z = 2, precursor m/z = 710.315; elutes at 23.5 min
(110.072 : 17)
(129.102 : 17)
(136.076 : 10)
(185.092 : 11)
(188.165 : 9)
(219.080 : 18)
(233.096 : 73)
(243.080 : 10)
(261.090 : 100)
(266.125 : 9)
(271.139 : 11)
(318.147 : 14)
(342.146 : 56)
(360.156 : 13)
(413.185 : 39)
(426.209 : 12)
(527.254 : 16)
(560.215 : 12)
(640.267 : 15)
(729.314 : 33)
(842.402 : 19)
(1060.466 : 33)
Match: EMVAM[+15.9949]LSDTHQAA
Estimated probability: 99%
Mods: oxidation on M5
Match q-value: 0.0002
From protein: Soluble lytic murein transglycosylase SdpA (sdpA, A0A0H3C7P1)
Taxon: Caulobacter vibrioides
Specificity: one end was not made by the enzyme
Peak labels: 110.072 imm. H; 219.080 int(AM[+15.9949]); 233.096 a2; 243.080 b2-H2O; 261.090 b2; 266.125 int(HQ); 271.139 y3-H2O; 318.147 int(VAM[+15.9949]); 342.146 b3-H2O; 360.156 b3; 413.185 b4-H2O; 426.209 y4; 527.254 y5; 560.215 b5-H2O; 729.314 y7; 842.402 y8; 1060.466 y10

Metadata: The sample comes from Caulobacter vibrioides. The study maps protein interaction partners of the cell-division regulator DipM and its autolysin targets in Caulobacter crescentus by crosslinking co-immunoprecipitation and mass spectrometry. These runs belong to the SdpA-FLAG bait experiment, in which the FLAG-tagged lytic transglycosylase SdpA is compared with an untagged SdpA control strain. Sample details: strain: NA1000 derivative; material: cells; extract: anti-FLAG co-immunoprecipitation after formaldehyde crosslinking. Proteins were cut into peptides with trypsin. Instrument and fragmentation method: Q Exactive Plus, HCD.